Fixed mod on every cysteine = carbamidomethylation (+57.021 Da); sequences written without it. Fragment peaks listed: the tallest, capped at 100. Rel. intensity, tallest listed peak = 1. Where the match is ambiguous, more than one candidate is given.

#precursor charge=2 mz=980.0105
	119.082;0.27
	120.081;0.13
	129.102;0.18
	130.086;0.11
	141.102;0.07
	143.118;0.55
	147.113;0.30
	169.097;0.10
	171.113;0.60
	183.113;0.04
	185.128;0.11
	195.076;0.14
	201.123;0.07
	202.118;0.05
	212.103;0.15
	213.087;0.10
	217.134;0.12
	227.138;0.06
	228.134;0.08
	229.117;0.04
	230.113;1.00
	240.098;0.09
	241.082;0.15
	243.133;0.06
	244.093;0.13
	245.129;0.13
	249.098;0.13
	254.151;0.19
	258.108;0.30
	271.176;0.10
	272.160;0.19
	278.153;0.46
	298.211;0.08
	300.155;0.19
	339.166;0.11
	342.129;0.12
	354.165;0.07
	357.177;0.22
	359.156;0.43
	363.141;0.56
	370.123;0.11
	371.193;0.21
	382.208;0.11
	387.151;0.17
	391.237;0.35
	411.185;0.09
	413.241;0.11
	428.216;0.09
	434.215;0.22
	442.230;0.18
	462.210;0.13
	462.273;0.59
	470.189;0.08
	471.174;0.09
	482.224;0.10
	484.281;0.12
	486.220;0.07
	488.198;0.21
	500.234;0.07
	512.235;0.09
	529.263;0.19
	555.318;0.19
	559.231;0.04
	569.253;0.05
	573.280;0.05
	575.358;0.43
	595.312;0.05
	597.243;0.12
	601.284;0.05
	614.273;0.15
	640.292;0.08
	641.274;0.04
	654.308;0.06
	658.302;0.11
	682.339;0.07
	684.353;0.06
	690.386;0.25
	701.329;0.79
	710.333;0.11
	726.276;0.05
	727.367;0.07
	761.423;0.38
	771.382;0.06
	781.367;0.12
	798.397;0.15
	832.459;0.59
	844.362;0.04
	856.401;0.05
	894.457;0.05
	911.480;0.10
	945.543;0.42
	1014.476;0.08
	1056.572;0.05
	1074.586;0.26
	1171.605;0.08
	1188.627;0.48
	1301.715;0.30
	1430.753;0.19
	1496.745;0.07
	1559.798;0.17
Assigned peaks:
| m/z | ion |
|---|---|
| 147.113 | y1 |
| 278.153 | y2 |
| 391.237 | y3 |
| 462.273 | y4 |
| 575.358 | y5 |
| 690.386 | y6 |
| 761.423 | y7 |
| 832.459 | y8 |
| 945.543 | y9 |
| 1074.586 | y10 |
| 1188.627 | y11 |
| 1301.715 | y12 |
| 1430.753 | y13 |
| 1559.798 | y14 |
| 171.113 | b2 |
| 272.160 | b3 |
| 529.263 | b5 |
| 658.302 | b6 |
| 771.382 | b7 |
| 1014.476 | b9 |
| 129.102 | y1-H2O |
| 130.086 | y1-NH3 |
| 1056.572 | y10-H2O |
| 1171.605 | y11-NH3 |
| 254.151 | b3-H2O |
| 382.208 | b4-H2O |
| 512.235 | b5-NH3 |
| 640.292 | b6-H2O |
| 641.274 | b6-NH3 |
| 143.118 | a2 |
| 183.113 | internal VT-H2O |
| 185.128 | internal LA |
| 201.123 | internal VT |
| 202.118 | internal TQ-CO |
| 212.103 | internal TQ-H2O |
| 228.134 | internal LN |
| 229.117 | internal DI |
| 230.113 | internal TQ |
| 240.098 | internal QE-H2O |
| 243.133 | internal EL |
| 244.093 | internal NE |
| 258.108 | internal QE |
| 298.211 | internal IAL |
| 300.155 | internal ADI |
| 339.166 | internal ELN-H2O |
| 357.177 | internal ELN |
| 359.156 | internal TQE |
| 371.193 | internal LAAD |
| 387.151 | internal QEE |
| 413.241 | internal DIAL |
| 428.216 | internal NELA |
| 486.220 | internal EELN |
| 488.198 | internal TQEE |
| 500.234 | internal QEEL |
Ranking:
  AVTQEELNELAADIALMK, very strong, 99%
Modifications: none; Theoretical neutral mass: 1958.0030 Da; Error: +1.7 ppm; Explained intensity: 67%; Cleavages seen: 16 of 17; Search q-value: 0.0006; Neutral mass: 1958.006 Da

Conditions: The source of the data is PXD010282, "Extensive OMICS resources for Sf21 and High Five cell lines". Species listed for the study: Spodoptera frugiperda and Trichoplusia ni. Conditions of this sample: strain: Sf21; material: cells; extract: tryptic peptides, high pH reversed-phase prefractionated; method: MaxQuant Andromeda peak list, HCD FTMS. The proteins underwent trypsin digestion. Processing: isotope clusters collapsed and converted to charge 1; other peaks left as measured.